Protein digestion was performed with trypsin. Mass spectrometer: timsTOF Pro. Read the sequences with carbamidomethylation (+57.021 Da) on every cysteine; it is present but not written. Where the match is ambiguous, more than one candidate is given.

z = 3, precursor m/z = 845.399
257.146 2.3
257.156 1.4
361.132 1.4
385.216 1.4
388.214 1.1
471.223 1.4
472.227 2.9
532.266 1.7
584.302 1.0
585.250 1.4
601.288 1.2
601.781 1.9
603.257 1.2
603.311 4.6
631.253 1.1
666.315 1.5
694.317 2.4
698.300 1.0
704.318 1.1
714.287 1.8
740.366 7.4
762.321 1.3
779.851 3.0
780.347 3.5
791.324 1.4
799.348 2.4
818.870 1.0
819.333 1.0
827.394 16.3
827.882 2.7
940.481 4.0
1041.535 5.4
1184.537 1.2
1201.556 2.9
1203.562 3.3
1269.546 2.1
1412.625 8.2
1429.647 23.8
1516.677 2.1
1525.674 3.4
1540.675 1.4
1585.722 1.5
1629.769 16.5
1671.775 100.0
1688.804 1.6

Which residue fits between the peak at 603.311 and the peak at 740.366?
The gap amounts to 137.055; the matching residue is histidine (H) at residue mass 137.059.

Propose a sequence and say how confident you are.
1. AGNPPAPDGKIEWCTISHAEQQK (90%)

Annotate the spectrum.
532.266  y4
603.311  y5
740.366  y6
827.394  y7
940.481  y8
1041.535  y9
1201.556  y10
601.288  y10++
694.317  y11++
1516.677  y12
1629.769  y13
1203.562  y21++
385.216  y3-H2O
1184.537  y10-NH3